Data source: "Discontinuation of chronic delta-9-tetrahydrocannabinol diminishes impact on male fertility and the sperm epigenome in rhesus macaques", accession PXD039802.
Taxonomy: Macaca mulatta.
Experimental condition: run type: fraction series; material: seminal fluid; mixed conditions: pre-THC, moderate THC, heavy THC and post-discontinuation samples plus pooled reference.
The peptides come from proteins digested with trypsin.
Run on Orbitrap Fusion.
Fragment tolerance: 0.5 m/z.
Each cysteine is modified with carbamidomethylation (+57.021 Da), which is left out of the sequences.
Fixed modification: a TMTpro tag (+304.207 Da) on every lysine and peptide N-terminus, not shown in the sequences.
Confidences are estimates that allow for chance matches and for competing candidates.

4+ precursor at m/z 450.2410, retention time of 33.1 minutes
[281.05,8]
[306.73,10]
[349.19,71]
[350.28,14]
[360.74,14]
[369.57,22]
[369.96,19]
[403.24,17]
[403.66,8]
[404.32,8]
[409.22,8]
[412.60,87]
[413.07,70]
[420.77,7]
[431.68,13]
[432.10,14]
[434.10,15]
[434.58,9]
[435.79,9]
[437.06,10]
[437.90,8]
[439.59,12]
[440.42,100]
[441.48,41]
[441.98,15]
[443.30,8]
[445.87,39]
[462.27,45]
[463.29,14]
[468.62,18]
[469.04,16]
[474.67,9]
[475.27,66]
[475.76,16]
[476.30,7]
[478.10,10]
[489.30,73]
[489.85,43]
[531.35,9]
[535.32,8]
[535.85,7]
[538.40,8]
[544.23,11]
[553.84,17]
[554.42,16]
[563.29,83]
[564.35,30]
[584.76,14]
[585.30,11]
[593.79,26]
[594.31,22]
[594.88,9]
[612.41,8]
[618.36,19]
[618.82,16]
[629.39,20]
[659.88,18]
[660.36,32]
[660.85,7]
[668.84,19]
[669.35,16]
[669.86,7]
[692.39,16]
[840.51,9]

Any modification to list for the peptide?
No modifications to list.

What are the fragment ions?
| m/z | ion |
|---|---|
| 349.19 | y3 +SSR |
| 462.27 | y4 +L |
| 563.29 | y5 +T |
| 692.39 | y6 +E |
| 544.23 | y9^2 +EHE |
| 593.79 | y10^2 +V |
| 475.27 | b2 +VA |
| 612.41 | b3 +H |
| 306.73 | b3^2 |
| 840.51 | b5 +VE |
| 420.77 | b5^2 |
| 489.30 | b6^2 +H |
| 553.84 | b7^2 +E |
| 618.36 | b8^2 +E |
| 412.60 | b8^3 |
| 668.84 | b9^2 +T |
| 535.32 | y9-H2O^2 |
| 445.87 | precursor-H2O^4 |
| 350.28 | y3 iso1 |
| 463.29 | y4 iso1 |
| 564.35 | y5 iso1 |

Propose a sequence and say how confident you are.
VAHVEHEETLSSR (secure)

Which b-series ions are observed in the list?
b2, b3, b5, b6, b7, b8 and b9.